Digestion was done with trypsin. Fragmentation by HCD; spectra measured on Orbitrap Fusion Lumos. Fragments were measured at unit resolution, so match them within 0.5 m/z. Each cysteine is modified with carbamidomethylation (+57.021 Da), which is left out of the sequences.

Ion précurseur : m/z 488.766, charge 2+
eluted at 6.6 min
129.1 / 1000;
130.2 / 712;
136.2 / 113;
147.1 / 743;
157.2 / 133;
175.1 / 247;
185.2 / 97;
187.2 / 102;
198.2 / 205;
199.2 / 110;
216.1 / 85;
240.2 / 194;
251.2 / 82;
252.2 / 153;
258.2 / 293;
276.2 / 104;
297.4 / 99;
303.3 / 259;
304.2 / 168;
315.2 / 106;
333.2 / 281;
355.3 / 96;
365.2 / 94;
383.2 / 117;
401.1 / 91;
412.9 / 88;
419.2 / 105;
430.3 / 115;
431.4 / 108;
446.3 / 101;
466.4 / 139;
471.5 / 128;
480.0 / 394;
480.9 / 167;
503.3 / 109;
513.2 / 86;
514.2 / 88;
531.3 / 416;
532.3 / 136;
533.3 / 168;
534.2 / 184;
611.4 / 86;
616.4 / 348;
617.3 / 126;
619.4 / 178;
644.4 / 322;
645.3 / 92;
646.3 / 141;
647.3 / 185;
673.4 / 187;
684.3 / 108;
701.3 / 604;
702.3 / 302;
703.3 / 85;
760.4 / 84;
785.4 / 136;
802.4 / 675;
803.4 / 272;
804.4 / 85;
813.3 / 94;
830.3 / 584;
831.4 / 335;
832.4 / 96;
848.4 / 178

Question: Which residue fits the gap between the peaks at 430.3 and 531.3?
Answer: Observed 101.0, residue mass 101.0, matched to threonine (T).

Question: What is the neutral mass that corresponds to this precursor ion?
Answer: 975.517 Da, from (m/z − 1.00728) × 2.

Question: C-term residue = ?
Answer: K (lysine).

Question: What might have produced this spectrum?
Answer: RICTLGEK
Confidence: high

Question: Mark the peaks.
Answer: a1 129.1; y1 147.1; b2-H2O 252.2; y2-H2O 258.2; y2 276.2; y3-H2O 315.2; y3 333.2; b3 430.3; y4 446.3; precursor-H2O²⁺ 480.0; b4-H2O 513.2; b4-NH3 514.2; b4 531.3; b4 M+1 532.3; b5 644.4; b5 M+1 645.3; b6-NH3 684.3; b6 701.3; b6 M+1 702.3; b7-NH3 813.3; b7 830.3; b7 M+1 831.4

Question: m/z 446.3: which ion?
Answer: m/z 446.3 = y4; the last 4 residues (LGEK), charge 1+.